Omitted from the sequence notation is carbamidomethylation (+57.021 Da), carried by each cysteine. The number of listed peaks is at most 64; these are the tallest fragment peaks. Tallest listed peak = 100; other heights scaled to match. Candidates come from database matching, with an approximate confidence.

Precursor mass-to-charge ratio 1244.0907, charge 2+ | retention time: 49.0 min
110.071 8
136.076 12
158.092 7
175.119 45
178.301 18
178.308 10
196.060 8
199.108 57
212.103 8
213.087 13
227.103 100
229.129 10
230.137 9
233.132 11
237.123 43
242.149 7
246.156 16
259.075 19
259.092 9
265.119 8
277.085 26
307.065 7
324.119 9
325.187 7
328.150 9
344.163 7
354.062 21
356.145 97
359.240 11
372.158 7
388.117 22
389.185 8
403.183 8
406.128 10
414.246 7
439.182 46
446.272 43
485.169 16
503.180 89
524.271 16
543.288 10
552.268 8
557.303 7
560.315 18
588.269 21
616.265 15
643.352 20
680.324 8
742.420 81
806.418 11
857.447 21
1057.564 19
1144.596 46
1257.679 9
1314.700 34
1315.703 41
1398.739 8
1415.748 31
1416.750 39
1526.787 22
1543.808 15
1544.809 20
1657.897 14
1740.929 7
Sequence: TYPEEM(ox)IQTGISSIDVM(ox)NSIAR, 0.90
Modified residues: oxidation on M6 and oxidation on M17
Molecular formula: C104H171N27O39S2
Mass error: -0.0 ppm
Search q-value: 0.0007
Protein match: Vacuolar proton pump subunit B (O3P69_012362, A0A168SAB3)
Protein positions: 142-163
Order not fixed by the main ion series: T1-Y2, P3-D15, V16-M17
Identified fragments:
imm. Y 136.076
y1-17 158.092
y1 175.119
y2-17 229.129
a2 237.123
y2 246.156
b2 265.119
b3-18 344.163
y3 359.240
y4 446.272
y5-17 543.288
y5 560.315
y6-64 643.352
y7-64 742.420
y7 806.418
y8-64 857.447
y10-64 1057.564
y11-64 1144.596
y12-64 1257.679
y13-64 1314.700
y13-64+i 1315.703
y14-64 1415.748
y14-64+i 1416.750
y15-64 1543.808
y15-64+i 1544.809

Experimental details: Source organism: Scylla paramamosain. Protease used: trypsin. Spectra were acquired by HCD fragmentation; the instrument was Orbitrap Fusion Lumos.